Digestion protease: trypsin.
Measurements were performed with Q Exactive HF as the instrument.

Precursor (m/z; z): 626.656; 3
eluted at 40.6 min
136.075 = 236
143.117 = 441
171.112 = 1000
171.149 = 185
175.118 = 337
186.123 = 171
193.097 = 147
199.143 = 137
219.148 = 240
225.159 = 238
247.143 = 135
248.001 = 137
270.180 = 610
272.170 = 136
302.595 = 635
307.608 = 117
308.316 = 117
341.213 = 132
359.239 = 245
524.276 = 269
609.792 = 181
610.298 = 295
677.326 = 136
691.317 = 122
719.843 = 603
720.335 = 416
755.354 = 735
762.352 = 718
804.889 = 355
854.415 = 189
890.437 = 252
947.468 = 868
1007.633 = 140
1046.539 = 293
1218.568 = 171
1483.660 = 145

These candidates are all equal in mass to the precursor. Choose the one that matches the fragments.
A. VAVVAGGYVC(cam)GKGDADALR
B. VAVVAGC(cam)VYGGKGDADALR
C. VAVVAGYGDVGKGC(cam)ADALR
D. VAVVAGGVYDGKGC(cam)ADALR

Answer: C (VAVVAGYGDVGKGC(cam)ADALR).

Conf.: high, 99%
Matched peaks:
136.075 imm(Y)
143.117 a2
171.112 b2
171.149 internal VV-CO
175.118 y1
186.123 internal GK
199.143 internal VV
270.180 b3
359.239 y3
609.792 y12++
691.317 y13++
719.843 y14++
755.354 y15++
762.352 y7
804.889 y16++
854.415 y17++
890.437 y8
947.468 y9
1046.539 y10
1218.568 y12